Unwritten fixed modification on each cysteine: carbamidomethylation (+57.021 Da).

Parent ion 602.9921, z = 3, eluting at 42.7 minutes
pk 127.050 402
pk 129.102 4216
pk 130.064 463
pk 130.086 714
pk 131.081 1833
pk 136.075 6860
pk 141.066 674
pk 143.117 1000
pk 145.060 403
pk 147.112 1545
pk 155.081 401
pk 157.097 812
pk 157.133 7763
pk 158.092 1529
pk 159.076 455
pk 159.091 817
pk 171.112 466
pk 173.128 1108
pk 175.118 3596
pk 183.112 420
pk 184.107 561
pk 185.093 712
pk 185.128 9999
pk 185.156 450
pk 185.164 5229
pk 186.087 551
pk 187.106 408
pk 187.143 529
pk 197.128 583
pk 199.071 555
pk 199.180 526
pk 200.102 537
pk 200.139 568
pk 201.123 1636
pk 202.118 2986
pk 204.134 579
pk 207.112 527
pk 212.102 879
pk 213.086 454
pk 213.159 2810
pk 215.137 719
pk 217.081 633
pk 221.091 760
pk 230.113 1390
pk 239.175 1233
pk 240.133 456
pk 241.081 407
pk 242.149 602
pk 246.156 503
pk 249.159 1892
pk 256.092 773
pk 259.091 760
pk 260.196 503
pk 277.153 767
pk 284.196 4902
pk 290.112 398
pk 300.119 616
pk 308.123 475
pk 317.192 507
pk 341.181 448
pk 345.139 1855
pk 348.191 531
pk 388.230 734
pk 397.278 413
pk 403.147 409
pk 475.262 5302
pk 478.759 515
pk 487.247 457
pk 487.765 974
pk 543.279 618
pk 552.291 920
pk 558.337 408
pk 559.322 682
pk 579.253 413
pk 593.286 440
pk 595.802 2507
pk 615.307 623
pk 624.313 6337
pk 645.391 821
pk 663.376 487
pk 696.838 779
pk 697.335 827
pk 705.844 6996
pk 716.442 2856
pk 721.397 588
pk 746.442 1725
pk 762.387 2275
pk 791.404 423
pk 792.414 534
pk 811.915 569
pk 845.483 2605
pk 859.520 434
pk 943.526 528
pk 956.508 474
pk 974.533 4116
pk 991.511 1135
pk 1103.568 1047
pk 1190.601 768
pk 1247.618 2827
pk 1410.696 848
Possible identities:
* ALVLYGSEEELKSAAAR 99%
Mods: none; Theoretical neutral mass: 1805.9523 Da; Cleavages seen: 14 of 16; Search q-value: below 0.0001; Protein: Uncharacterized protein (PTTT1_LOCUS1625, A0A8J9SXA5); Location: 4-20; Organism: Phaeodactylum tricornutum; Measured neutral mass: 1805.954 Da; Order taken from the database: A1-L2, L11-K12
Matched peaks: 175.118 -> y1; 246.156 -> y2; 317.192 -> y3; 388.230 -> y4; 475.262 -> y5; 716.442 -> y7; 845.483 -> y8; 974.533 -> y9; 487.765 -> y9^2; 1103.568 -> y10; 552.291 -> y10^2; 1190.601 -> y11; 595.802 -> y11^2; 1247.618 -> y12; 624.313 -> y12^2; 705.844 -> y13^2; 762.387 -> y14^2; 811.915 -> y15^2; 185.128 -> b2; 284.196 -> b3; 397.278 -> b4; 158.092 -> y1-17; 956.508 -> y9-18; 478.759 -> y9-18^2; 543.279 -> y10-18^2; 615.307 -> y12-18^2; 696.838 -> y13-18^2; 697.335 -> y13-17^2; 157.133 -> a2; 127.050 -> internal-GS-18; 131.081 -> internal-SA-28; 141.066 -> internal-SA-18; 145.060 -> internal-GS; 159.076 -> internal-SA; 185.164 -> internal-LV-28; 199.071 -> internal-SE-18; 212.102 -> internal-SAA-18; 213.159 -> internal-LV; 217.081 -> internal-SE; 221.091 -> internal-YG; 230.113 -> internal-SAA; 241.081 -> internal-EE-18; 249.159 -> internal-LY-28; 259.091 -> internal-EE; 277.153 -> internal-LY; 290.112 -> internal-YGS-18; 308.123 -> internal-YGS; 403.147 -> internal-GSEE; 136.075 -> imm Y

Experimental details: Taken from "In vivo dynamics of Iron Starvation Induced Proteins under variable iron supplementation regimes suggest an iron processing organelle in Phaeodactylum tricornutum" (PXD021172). Organism: Phaeodactylum tricornutum. The study follows the in vivo localisation of fluorescently tagged iron starvation induced proteins in the diatom Phaeodactylum tricornutum under different iron sources and iron status. A global proteomic analysis compared iron-deficient cells with iron-deficient cells exposed to the siderophore-analogue gallium-desferrichrome (Ga(III)-DFCH) to identify cellular responses to siderophores. Experimental condition: material: cells. Protein cleavage by trypsin. What were the spectra measured on? Q Exactive Plus.